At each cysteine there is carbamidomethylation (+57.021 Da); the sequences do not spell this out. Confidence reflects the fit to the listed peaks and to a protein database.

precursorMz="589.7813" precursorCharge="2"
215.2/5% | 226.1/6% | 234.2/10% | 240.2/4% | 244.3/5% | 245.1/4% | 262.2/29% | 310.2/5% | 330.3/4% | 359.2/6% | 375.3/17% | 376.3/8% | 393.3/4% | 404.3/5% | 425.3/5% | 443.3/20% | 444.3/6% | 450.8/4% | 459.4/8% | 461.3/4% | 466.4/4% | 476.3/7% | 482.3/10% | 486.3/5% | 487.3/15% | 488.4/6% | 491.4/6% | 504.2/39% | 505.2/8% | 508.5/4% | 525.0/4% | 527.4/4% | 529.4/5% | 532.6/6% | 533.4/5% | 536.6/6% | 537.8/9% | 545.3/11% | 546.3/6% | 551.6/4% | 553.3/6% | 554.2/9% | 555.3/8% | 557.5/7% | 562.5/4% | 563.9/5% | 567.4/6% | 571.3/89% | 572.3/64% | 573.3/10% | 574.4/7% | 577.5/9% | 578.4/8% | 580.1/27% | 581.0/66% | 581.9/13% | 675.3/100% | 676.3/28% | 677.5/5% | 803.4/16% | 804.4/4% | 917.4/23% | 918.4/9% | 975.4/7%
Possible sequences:
- NFNQPSSTQR: near certain, 99%
PTMs: none
Calculated monoisotopic mass: 1177.5476 Da
Error: +0.4 ppm
Matched intensity: 46%
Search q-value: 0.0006
Measured neutral mass: 1177.548 Da
Fragment matches: 404.3 = y3 | 491.4 = y4 | 675.3 = y6 | 803.4 = y7 | 917.4 = y8 | 459.4 = y8++ | 262.2 = b2 | 504.2 = b4 | 359.2 = b3-NH3 | 486.3 = b4-H2O | 487.3 = b4-NH3 | 234.2 = a2 | 476.3 = a4 | 581.0 = p-H2O++ | 488.4 = b4-NH3 isotope | 505.2 = b4 isotope | 676.3 = y6 isotope | 804.4 = y7 isotope | 918.4 = y8 isotope

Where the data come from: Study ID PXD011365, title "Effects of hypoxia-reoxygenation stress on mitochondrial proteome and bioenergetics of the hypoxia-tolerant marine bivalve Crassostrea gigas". Sample: Magallana gigas. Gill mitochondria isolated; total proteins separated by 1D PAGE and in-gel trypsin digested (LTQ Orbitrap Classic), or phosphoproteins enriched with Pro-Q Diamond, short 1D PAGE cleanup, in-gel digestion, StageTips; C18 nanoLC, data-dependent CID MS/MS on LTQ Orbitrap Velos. Digestion enzyme: trypsin. Fragment tolerance: 0.5 m/z.